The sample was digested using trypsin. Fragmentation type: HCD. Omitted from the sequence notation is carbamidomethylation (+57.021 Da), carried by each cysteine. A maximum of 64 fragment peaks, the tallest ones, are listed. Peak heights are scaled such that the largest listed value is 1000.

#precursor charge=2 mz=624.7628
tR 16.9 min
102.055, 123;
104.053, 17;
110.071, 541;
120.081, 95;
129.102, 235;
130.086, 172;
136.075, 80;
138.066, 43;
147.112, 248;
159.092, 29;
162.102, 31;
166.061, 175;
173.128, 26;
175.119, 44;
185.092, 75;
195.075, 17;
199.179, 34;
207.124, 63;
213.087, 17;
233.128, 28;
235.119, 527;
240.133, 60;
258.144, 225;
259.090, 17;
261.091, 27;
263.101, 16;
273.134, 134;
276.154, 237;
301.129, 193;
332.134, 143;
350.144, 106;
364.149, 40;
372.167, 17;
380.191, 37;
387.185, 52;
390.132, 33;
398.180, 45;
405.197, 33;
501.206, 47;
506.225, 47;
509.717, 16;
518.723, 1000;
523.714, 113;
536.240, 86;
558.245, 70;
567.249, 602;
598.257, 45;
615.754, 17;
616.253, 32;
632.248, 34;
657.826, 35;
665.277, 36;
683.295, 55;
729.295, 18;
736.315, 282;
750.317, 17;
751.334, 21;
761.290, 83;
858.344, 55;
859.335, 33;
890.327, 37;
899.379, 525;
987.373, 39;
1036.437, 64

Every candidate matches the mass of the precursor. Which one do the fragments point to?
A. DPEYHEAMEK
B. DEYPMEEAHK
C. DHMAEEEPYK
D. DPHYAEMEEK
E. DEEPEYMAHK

Select D (DPHYAEMEEK).

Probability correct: 0.99
Interpreted peaks: 518.72 is y8^2, 567.25 is y9^2, 110.07 is imm H, 235.12 is int PH, 899.38 is y7, 736.32 is y6, 147.11 is y1, 276.15 is y2, 129.10 is y1-H2O, 258.14 is y2-H2O, 301.13 is int HY, 130.09 is y1-NH3, 332.13 is b3-H2O, 273.13 is int HY-CO, 102.06 is imm E, 350.14 is b3, 536.24 is y4, 136.08 is imm Y, 185.09 is a2, 558.25 is y9-H2O^2, 1036.44 is y8, 207.12 is int PH-CO, 387.19 is y3-H2O, 501.21 is int HYAE, 598.26 is int PHYAE, 398.18 is int PHY, 364.15 is int YAE, 665.28 is y5, 390.13 is int EME, 405.20 is y3, 616.25 is precursor-NH3^2, 261.09 is int EM, 729.30 is int PHYAEM, 615.75 is precursor-H2O^2, 104.05 is imm M, 213.09 is b2, 195.08 is b2-H2O, 259.09 is int EE, 372.17 is int HYA, 509.72 is y8-H2O^2